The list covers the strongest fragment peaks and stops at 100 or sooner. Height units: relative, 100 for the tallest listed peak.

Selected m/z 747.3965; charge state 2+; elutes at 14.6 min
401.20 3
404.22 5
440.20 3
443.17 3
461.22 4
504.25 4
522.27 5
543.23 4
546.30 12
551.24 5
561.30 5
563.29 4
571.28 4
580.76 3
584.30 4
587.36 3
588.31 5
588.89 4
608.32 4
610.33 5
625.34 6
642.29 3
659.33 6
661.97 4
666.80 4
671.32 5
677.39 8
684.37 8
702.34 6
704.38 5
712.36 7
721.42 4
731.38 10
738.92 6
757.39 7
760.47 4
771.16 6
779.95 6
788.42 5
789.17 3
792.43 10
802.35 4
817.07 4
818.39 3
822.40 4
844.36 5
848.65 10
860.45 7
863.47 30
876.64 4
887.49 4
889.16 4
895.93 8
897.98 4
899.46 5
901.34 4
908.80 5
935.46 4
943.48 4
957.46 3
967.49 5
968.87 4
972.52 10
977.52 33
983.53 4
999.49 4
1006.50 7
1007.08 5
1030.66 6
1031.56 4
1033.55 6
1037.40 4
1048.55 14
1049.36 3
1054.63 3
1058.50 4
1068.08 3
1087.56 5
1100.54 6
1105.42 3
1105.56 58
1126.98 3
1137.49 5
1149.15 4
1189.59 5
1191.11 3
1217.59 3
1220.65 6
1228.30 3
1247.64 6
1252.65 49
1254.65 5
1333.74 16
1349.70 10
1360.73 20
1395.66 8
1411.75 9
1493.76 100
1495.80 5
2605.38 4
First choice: GALFGANANRKFLD [99%]
Elemental formula: C67H104N20O19
Theoretical neutral mass: 1492.7787 Da
Bonds covered: 8 of 13
Source protein: V-type proton ATPase subunit E 1 (Atp6v1e1, P50518)
Observed mass: 1492.778 Da
Order taken from the database: G1-L3, N9-R10, K11-L13
Peak labels:
mz,ion
792.43,y6
863.47,y7
972.52,b10
977.52,y8
1048.55,y9
1087.56,y10-H2O
1105.56,y10
1252.65,y11
1360.73,b13

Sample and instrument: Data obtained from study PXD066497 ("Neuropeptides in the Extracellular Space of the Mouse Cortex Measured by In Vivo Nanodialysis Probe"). Taxon: Mus musculus. These peptides were analyzed without prior protease digestion. Spectrometer: timsTOF Pro.